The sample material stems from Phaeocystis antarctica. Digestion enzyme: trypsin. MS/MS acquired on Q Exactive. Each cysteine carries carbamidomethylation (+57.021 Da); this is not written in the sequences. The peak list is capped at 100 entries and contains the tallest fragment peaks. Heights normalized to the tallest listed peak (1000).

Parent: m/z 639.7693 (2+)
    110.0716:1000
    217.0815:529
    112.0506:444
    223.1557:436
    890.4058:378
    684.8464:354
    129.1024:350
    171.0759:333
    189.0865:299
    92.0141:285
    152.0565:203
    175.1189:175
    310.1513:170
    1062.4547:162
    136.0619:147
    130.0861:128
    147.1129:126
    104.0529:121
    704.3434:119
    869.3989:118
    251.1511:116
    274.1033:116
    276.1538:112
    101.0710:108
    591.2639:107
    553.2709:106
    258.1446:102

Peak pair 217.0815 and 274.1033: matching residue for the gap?
Gap: 57.0218 | Match: glycine (G) | Residue mass: 57.0215

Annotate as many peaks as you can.
y1-H2O (129.1024), y1-NH3 (130.0861), y1 (147.1129), a2 (189.0865), b2 (217.0815), y2-H2O (258.1446), b3 (274.1033), y2 (276.1538), y5 (591.2639), y6 (704.3434), y8 (890.4058), y10 (1062.4547)

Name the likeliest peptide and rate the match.
TDGDGEIDEAEK - 99%

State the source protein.
Zinc transporter (PANT1444_LOCUS8299, A0A7S0HIH8), residues 219 to 230.